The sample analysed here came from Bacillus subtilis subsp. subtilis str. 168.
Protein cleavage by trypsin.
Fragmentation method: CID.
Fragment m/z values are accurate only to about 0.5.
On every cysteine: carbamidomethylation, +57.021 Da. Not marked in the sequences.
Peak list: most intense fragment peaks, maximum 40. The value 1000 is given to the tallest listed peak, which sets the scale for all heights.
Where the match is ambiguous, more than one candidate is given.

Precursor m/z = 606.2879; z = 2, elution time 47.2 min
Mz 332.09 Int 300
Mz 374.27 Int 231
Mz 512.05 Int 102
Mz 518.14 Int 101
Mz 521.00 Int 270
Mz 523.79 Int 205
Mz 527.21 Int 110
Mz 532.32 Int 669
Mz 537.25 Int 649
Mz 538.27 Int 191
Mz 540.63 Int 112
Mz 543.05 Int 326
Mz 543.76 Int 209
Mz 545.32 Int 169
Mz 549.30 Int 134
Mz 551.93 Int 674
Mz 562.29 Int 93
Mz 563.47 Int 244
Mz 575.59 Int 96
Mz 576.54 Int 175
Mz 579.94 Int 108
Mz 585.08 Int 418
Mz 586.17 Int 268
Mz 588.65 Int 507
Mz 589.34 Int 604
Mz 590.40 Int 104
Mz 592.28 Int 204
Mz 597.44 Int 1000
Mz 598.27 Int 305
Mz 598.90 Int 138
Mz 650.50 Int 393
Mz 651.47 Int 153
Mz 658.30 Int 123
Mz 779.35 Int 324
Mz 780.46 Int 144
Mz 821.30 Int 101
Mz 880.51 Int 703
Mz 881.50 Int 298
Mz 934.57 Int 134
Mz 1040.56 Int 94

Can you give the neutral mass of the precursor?
1210.561 Da, i.e. (m/z − 1.00728) × 2.

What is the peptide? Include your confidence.
NGCTEIYNLK
Confidence: firm

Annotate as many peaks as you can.
597.44: p-H2O(2+); 880.51: y7; 537.25: y4; 650.50: y5; 779.35: y6; 332.09: b3; 881.50: y7 M+1; 521.00: y8(2+); 374.27: y3; 538.27: y4 M+1; 651.47: y5 M+1; 780.46: y6 M+1; 549.30: y9(2+); 658.30: b6-NH3; 821.30: b7-NH3; 1040.56: y8; 562.29: b5

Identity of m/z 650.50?
m/z 650.50 is due to y5, that is, the last 5 residues (IYNLK), charge 1+.

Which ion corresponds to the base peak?
The signal at m/z 597.44 corresponds to p-H2O(2+), namely the whole peptide after loss of water.

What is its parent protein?
Uncharacterized protein YqhL (yqhL, P54510), residues 103 to 112.

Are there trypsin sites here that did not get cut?
Missed sites: 0.